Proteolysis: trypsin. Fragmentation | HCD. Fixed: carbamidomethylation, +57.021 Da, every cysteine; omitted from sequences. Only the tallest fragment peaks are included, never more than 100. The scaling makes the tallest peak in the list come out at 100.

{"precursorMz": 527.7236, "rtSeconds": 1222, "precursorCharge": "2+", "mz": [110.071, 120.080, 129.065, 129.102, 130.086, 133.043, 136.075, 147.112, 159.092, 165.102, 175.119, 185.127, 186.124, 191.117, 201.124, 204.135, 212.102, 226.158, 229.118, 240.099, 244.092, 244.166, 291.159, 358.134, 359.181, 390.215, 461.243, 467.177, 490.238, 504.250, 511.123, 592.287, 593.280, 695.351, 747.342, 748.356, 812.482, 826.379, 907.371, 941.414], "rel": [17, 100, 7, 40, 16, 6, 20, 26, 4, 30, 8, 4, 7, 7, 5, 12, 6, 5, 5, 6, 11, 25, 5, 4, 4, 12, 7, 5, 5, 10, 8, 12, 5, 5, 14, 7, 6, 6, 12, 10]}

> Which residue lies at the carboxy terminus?
K = lysine.

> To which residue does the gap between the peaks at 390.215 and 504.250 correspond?
The gap is 114.035, which matches asparagine (N), residue mass 114.043.

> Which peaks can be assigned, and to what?
147.112 -> y1 +K; 204.135 -> y2 +G; 390.215 -> y3 +W; 504.250 -> y4 +N; 747.342 -> y6 +NE; 907.371 -> y7 +C; 129.102 -> y1-H2O; 130.086 -> y1-NH3; 186.124 -> y2-H2O; 244.092 -> int. NE; 358.134 -> int. NEN; 120.080 -> F immonium; 133.043 -> C(cam) immonium; 159.092 -> W immonium

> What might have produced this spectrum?
FCNENWGK
How sure: 0.99

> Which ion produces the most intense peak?
It is F immonium at m/z 120.080: the immonium ion of phenylalanine.

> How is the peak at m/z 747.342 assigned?
m/z 747.342 is due to y6, that is, the last 6 residues (NENWGK), charge 1+.

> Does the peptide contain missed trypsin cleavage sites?
There are none.

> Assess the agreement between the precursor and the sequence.
The m/z calculates to 527.7242, so the error is -1.1 ppm.